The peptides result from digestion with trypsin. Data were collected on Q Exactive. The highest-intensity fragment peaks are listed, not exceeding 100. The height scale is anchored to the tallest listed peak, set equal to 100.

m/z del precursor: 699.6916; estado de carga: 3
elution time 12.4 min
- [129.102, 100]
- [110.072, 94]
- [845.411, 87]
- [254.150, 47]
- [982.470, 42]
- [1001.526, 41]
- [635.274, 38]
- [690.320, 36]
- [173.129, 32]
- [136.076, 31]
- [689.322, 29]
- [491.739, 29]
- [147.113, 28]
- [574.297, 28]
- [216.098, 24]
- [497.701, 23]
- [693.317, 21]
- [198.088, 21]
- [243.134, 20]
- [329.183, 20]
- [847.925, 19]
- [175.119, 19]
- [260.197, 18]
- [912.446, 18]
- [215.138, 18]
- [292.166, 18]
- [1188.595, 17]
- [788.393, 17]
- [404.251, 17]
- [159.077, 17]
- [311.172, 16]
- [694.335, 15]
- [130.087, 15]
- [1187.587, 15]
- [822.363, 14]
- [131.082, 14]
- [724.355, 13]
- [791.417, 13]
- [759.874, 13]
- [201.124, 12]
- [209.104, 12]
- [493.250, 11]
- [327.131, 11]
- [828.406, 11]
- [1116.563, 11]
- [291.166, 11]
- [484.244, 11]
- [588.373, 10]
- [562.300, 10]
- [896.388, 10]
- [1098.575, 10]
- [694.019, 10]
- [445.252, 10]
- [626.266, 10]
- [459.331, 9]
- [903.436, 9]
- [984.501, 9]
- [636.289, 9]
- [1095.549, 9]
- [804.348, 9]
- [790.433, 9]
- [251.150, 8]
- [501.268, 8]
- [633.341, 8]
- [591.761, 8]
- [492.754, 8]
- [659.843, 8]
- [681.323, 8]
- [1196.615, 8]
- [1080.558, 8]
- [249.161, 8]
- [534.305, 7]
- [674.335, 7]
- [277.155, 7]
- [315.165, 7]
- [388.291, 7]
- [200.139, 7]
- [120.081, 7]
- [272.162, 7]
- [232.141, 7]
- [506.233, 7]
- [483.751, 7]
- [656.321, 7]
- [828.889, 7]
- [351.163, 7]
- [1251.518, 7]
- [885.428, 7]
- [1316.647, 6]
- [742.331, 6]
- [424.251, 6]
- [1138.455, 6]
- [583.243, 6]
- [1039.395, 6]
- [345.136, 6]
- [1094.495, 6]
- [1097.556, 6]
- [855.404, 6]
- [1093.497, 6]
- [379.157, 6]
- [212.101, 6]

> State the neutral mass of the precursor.
2096.053 Da = 3 × (m/z − 1.00728).

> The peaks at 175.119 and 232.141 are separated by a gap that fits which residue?
Observed difference: 57.022. Matching residue: glycine (G). Residue mass: 57.021.

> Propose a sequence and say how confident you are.
QSLLHAHNTLHGVDENVGR
Certainty: 99%

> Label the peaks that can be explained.
  110.072 immonium H
  175.119 y1
  198.088 b2-18
  216.098 b2
  232.141 y2
  311.172 b3-18
  329.183 b3
  445.252 y4
  491.739 y9^2
  492.754 b9-18^2
  493.250 b9-17^2
  562.300 b5-17
  574.297 y5
  633.341 b6-17
  689.322 y6
  694.019 precursor-17^3
  724.355 y13^2
  759.874 y14^2
  788.393 y7
  828.406 y15^2
  845.411 y8
  982.470 y9
  984.501 b9-18
  1095.549 y10
  1098.575 b10-17